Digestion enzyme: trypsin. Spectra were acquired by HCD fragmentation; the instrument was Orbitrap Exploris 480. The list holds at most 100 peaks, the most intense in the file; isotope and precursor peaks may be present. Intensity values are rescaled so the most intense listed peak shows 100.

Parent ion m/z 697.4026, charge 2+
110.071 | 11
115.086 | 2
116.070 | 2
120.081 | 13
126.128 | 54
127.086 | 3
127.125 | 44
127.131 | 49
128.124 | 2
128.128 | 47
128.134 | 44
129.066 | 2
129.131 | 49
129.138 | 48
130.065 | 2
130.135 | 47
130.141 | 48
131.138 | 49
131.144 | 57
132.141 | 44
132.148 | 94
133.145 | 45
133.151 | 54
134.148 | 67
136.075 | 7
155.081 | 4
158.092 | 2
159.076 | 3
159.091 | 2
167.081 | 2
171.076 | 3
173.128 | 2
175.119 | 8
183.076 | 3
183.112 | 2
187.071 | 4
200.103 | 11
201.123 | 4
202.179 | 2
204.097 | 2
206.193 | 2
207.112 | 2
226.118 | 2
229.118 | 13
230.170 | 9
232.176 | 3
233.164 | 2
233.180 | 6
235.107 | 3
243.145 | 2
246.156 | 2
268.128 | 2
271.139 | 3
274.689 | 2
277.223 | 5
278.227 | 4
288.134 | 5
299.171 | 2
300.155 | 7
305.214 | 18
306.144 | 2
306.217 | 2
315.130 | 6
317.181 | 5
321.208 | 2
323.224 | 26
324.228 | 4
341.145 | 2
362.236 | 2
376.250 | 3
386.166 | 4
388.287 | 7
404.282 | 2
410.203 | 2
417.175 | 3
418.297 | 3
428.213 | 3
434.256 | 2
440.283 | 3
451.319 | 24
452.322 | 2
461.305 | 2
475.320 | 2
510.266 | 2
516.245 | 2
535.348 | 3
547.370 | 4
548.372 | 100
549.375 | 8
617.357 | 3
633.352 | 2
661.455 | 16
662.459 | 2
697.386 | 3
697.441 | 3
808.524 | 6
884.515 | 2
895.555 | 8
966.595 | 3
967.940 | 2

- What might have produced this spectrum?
  LDAQASFLPK[TMTpro]
How sure: 99%
Not ruled out: -

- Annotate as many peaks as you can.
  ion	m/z
y2	548.372
tag reporter	132.148
tag reporter	134.148
tag reporter	131.144
tag reporter	133.151
tag reporter	126.128
tag reporter	129.131
tag reporter	127.131
tag reporter	131.138
tag reporter	130.141
tag reporter	129.138
tag reporter	130.135
tag reporter	128.128
tag reporter	133.145
tag reporter	128.134
tag reporter	132.141
tag reporter	127.125
y1	451.319
whole tag	305.214
y3	661.455
b2	229.118
immonium F	120.081
internal AQ	200.103
y5	895.555
y2 iso1	549.375
b3	300.155
y4	808.524
internal DAQ	315.130
internal ASF-H2O	288.134
internal DA	187.071
internal DAQA	386.166
a2	201.123
y6	966.595
internal AS	159.076
b4	428.213
internal SF	235.107
internal AQA	271.139
internal ASF	306.144
whole tag iso1	306.217
b4-H2O	410.203
y3 iso1	662.459
y1 iso1	452.322
tag reporter	128.124
internal SF-CO	207.112

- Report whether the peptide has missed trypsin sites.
  No.

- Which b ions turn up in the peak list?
  b2, b3 and b4.

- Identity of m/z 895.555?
  m/z 895.555 represents y5, namely the last 5 residues (SFLPK), charge 1+.

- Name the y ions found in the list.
  y1, y2, y3, y4, y5 and y6.